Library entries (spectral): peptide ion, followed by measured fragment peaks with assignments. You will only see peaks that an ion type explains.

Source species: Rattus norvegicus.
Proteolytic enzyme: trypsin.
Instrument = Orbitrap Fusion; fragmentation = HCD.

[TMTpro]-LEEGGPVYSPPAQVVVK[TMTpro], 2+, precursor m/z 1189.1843
> (266.150,12) "PPA internal"
> (297.156,7) "PAQ internal"
> (305.214,30) "intact tag"
> (353.181,4) "SPPA internal"
> (390.304,22) "a1"
> (394.208,39) "PPAQ internal"
> (396.224,4) "PAQV internal"
> (418.298,45) "b1"
> (451.320,100) "y1"
> (493.277,29) "PPAQV internal"
> (495.293,6) "PAQVV internal"
> (519.345,5) "a2"
> (547.341,43) "b2"
> (550.388,65) "y2"
> (571.366,14) "y8^2"
> (592.345,38) "PPAQVV internal"
> (648.388,11) "a3"
> (649.456,48) "y3"
> (658.370,3) "b3-H2O"
> (676.383,35) "b3"
> (733.405,22) "b4"
> (748.525,16) "y4"
> (762.433,4) "a5"
> (772.416,4) "b5-H2O"
> (790.426,51) "b5"
> (876.584,9) "y5"
> (887.478,10) "b6"
> (947.622,7) "y6"
> (958.553,22) "a7"
> (986.546,48) "b7"
> (1044.673,14) "y7"
> (1121.614,14) "a8"
> (1141.725,60) "y8"
> (1149.609,33) "b8"
> (1208.646,7) "a9"
> (1218.630,16) "b9-H2O"
> (1219.635,20) "b9-H2O isotope"
> (1228.758,9) "y9"
> (1229.759,10) "y9 isotope"
> (1236.642,35) "b9"
Est. probability: 99%

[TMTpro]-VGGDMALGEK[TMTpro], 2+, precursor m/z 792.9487
> (305.214,100) "intact tag"
> (376.288,56) "a1"
> (404.283,98) "b1"
> (451.320,94) "y1"
> (461.304,19) "b2"
> (518.326,14) "b3"
> (580.363,20) "y2"
> (633.353,88) "b4"
> (637.384,89) "y3"
> (736.400,8) "a5"
> (750.468,43) "y4"
> (764.393,50) "b5"
> (807.435,8) "a6"
> (821.505,22) "y5"
> (835.430,71) "b6"
> (920.520,9) "a7"
> (948.514,46) "b7"
> (952.546,36) "y6"
> (1005.536,15) "b8"
> (1124.590,6) "y8"
> (1134.577,23) "b9"
> (1181.616,36) "y9"
Est. probability: 99%

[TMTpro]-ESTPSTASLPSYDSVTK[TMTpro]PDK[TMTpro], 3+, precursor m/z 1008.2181
> (136.076,4) "immonium Y"
> (185.092,6) "PS internal"
> (305.214,26) "intact tag"
> (357.177,4) "PSTA internal"
> (406.262,7) "a1"
> (434.257,34) "b1"
> (451.320,45) "y1"
> (463.182,12) "PSYD internal"
> (521.289,21) "b2"
> (534.357,7) "TK[TMTpro] internal"
> (548.355,6) "y4^2"
> (566.347,5) "y2"
> (594.342,12) "a3"
> (598.878,12) "y5^2"
> (604.326,13) "b3-H2O"
> (622.336,74) "b3"
> (648.412,4) "y6^2"
> (663.399,100) "y3"
> (691.928,18) "y7^2"
> (720.458,5) "SVTK[TMTpro] internal"
> (806.421,11) "b5"
> (889.459,7) "b6-H2O"
> (907.469,10) "b6"
> (923.016,23) "y11^2"
> (960.495,5) "b7-H2O"
> (978.505,16) "b7"
> (979.558,4) "y12^2"
> (1002.211,4) "p-H2O^3"
> (1047.527,18) "b8-H2O"
> (1065.537,25) "b8"
> (1095.701,7) "y4"
> (1150.625,5) "a9"
> (1160.613,15) "b9-H2O"
> (1178.622,23) "b9"
> (1196.749,12) "y5"
> (1382.850,5) "y7"
> (1845.023,6) "y11"
Est. probability: 99%